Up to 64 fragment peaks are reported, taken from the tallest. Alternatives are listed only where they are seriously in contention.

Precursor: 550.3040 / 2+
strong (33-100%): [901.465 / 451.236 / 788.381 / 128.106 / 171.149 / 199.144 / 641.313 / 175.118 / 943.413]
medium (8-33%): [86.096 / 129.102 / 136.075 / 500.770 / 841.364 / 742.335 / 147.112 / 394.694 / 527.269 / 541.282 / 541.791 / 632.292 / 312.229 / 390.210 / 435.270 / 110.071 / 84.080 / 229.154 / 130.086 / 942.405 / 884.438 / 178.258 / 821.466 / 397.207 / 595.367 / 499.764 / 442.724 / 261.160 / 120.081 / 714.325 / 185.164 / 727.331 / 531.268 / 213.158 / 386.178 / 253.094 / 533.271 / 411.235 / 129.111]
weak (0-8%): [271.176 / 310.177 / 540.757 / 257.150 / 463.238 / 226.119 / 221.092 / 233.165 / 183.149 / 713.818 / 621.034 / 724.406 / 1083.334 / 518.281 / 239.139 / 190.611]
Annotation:
m/z 86.10: immonium L/I
m/z 110.07: immonium H
m/z 120.08: immonium F
m/z 171.15: a2
m/z 175.12: y1
m/z 185.16: int VL-28
m/z 199.14: b2
m/z 213.16: int VL
m/z 233.17: int LF-28
m/z 261.16: int LF
m/z 312.23: b3
m/z 386.18: y6-17^2+
m/z 390.21: y3
m/z 394.69: y6^2+
m/z 442.72: y7-17^2+
m/z 451.24: y7^2+
m/z 500.77: y8^2+
m/z 527.27: y4
m/z 541.79: prec-17^2+
m/z 641.31: y5
m/z 788.38: y6
m/z 884.44: y7-17
m/z 901.47: y7
Proposed peptide: VVLFNHSQR (secure)
Modifications: none | Calculated monoisotopic mass: 1098.5934 Da | Matched intensity: 56% | Backbone bonds with an ion: 7 of 8 | Precursor neutral mass: 1098.593 Da

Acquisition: Experimental condition: organism: Saccharomyces cerevisiae. Digest: trypsin. Fragmentation | HCD.